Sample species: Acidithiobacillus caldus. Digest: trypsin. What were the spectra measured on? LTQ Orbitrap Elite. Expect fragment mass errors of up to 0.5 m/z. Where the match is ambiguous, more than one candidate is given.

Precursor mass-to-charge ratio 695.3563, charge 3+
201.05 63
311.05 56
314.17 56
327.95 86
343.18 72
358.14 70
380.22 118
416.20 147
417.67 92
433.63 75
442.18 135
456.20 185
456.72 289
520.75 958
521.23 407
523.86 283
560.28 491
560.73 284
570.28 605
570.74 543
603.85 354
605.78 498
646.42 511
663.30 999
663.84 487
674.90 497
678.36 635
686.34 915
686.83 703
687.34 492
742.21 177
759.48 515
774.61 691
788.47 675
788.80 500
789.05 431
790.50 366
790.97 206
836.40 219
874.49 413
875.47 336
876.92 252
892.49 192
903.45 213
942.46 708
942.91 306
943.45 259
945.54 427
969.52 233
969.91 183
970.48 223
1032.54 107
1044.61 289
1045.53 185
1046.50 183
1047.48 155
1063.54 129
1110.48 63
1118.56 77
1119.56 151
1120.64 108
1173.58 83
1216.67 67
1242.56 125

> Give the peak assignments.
{"y(3) +RLK": 416.20, "y(5) +TE": 646.42, "y(6) +L": 759.48, "y(6)^2": 380.22, "y(7) +D": 874.49, "y(8) +A": 945.54, "y(9) +V": 1044.61, "y(10) +E": 1173.58, "y(13)^2 +RIH": 790.50, "y(15)^3 +ND": 603.85, "b(8)^2": 456.20, "b(9)^2 +E": 520.75, "b(10)^2 +V": 570.28, "b(11)^2 +A": 605.78, "b(12)^2 +D": 663.30, "b(17)^2": 969.52, "y(9) isotope": 1045.53}

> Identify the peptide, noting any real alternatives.
GSMNDRIHEVADLTERLK
P(correct): 99%

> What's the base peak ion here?
m/z 663.30 = b(12)^2; the first 12 residues (GSMNDRIHEVAD), charge 2+.

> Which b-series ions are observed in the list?
b8, b9, b10, b11, b12 and b17.

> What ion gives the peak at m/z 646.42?
Ion y(5) is the peak at m/z 646.42: the last 5 residues (TERLK), charge 1+.